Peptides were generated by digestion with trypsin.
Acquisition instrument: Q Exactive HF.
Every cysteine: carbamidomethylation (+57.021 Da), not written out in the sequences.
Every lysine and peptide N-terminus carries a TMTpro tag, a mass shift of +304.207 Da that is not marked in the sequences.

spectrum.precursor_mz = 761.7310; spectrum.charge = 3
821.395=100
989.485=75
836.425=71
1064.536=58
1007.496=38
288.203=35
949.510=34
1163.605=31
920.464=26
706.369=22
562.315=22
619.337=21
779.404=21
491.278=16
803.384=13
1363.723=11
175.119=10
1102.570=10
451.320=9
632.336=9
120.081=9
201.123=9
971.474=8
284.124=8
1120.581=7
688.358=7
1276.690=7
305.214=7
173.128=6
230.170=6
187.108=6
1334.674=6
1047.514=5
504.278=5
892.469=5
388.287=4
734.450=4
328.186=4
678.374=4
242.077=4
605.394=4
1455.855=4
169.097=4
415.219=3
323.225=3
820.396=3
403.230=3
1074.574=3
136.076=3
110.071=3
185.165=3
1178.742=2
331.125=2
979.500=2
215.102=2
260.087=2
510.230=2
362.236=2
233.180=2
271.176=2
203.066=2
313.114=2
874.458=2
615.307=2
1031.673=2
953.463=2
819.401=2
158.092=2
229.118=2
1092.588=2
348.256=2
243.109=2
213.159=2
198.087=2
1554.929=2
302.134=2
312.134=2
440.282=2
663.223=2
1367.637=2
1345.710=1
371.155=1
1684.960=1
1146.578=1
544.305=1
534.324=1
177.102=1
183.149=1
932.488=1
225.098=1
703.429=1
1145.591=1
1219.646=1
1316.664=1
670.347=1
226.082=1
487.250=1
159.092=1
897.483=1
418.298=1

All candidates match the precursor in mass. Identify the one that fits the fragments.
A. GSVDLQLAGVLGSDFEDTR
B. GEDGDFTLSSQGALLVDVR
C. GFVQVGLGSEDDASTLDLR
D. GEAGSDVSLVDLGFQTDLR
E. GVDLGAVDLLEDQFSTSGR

Answer: D (GEAGSDVSLVDLGFQTDLR).

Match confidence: 99%
Assigned peaks: 120.081 (Imm-F) | 158.092 (y1-NH3) | 169.097 (int VS-H2O) | 173.128 (int SL-CO) | 175.119 (y1) | 185.165 (int LV-CO) | 187.108 (int VS) | 201.123 (int SL) | 203.066 (int SD) | 213.159 (int LV) | 215.102 (int DV) | 229.118 (int DL) | 242.077 (int GSD-H2O) | 260.087 (int GSD) | 271.176 (y2-NH3) | 284.124 (int SDV-H2O) | 288.203 (y2) | 302.134 (int SDV) | 305.214 (cleaved tag) | 328.186 (int LVD) | 331.125 (int AGSD) | 362.236 (b1) | 403.230 (y3) | 415.219 (int DVSL) | 487.250 (y4-NH3) | 491.278 (b2) | 504.278 (y4) | 534.324 (a3) | 544.305 (b3-H2O) | 562.315 (b3) | 615.307 (y5-NH3) | 619.337 (b4) | 632.336 (y5) | 678.374 (a5) | 688.358 (b5-H2O) | 706.369 (b5) | 779.404 (y6) | 803.384 (b6-H2O) | 819.401 (y7-NH3) | 821.395 (b6) | 836.425 (y7) | 892.469 (a7) | 920.464 (b7) | 932.488 (y8-NH3) | 949.510 (y8) | 979.500 (a8) | 989.485 (b8-H2O) | 1007.496 (b8) | 1047.514 (y9-NH3) | 1064.536 (y9) | 1092.588 (a9) | 1102.570 (b9-H2O) | 1120.581 (b9) | 1145.591 (y10-H2O) | 1146.578 (y10-NH3) | 1163.605 (y10) | 1219.646 (b10) | 1276.690 (y11) | 1316.664 (b11-H2O) | 1334.674 (b11) | 1345.710 (y12-H2O) | 1363.723 (y12)